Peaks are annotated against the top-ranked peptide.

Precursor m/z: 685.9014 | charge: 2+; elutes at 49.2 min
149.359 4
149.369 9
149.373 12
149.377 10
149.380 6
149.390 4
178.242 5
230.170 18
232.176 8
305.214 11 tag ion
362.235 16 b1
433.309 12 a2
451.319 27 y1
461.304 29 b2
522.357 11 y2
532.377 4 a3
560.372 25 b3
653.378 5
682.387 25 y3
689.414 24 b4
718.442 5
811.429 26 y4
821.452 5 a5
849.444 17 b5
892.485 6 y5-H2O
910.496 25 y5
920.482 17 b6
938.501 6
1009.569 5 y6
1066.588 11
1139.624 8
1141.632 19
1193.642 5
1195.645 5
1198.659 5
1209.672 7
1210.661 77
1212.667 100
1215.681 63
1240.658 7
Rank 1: [TMTpro]-GVVEC[Carbamidomethyl]AK[TMTpro]
Estimated confidence: very high, 99%
Chemical formula: C47[13C]14H105N11[15N]4O17S
Matched intensity: 42%
Bond coverage: 6 of 6
From protein: Proliferation-associated protein 2G4 (PA2G4, Q9UQ80)
Taxon: Homo sapiens

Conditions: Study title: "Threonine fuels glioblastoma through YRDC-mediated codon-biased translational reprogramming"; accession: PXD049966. The biological source of the sample is Homo sapiens. The sample: strain: GSC456; material: glioblastoma stem cells; health: glioblastoma; fraction: 04. The sample was digested using trypsin. Data were collected with HCD fragmentation on Orbitrap Fusion Lumos.